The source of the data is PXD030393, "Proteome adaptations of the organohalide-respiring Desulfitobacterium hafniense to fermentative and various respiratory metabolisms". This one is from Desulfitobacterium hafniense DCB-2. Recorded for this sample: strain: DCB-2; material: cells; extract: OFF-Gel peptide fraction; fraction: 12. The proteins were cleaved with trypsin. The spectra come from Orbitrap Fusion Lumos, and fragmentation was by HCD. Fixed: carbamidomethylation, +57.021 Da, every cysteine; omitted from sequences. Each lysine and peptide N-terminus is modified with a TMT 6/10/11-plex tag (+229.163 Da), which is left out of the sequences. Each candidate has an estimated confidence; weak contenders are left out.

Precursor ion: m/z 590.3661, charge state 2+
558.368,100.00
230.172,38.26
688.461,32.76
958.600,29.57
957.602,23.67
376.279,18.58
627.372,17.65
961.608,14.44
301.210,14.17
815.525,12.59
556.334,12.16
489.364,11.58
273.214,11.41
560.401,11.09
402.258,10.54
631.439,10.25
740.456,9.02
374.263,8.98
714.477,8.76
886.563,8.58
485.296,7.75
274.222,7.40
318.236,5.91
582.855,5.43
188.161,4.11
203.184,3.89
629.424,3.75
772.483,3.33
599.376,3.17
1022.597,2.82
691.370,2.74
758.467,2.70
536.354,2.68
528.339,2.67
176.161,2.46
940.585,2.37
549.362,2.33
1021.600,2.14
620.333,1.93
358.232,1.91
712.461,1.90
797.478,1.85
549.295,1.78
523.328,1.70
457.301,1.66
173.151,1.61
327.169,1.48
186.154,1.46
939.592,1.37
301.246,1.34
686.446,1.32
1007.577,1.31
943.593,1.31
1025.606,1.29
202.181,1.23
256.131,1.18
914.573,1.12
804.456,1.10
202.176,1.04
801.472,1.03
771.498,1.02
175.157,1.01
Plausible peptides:
  ATM(+15.99)AALK, near certain
Calculated mass: 1178.7099 Da | Precursor mass error: +6.6 ppm | Intensity explained: 61% | Cleavages seen: 6 of 6 | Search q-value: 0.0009 | Protein: Small ribosomal subunit protein uS5 (rpsE, B8G1Y3) | Residues: 139-145 | Organism: Desulfitobacterium hafniense | Neutral mass: 1178.718 Da | Order not shown by the fragments: none
Peak identities: intact tag (230.172), a1 (273.214), b1 (301.210), a2 (374.263), y1 (376.279), b2 (402.258), b3-CH4SO (485.296), y2 (489.364), b3 (549.295), b4-CH4SO (556.334), parent-CH4SO++ (558.368), y3 (560.401), b4 (620.333), b5-CH4SO (627.372), y4 (631.439), b5 (691.370), y5-CH4SO (714.477), b6-CH4SO (740.456), b6 (804.456), y6-CH4SO (815.525)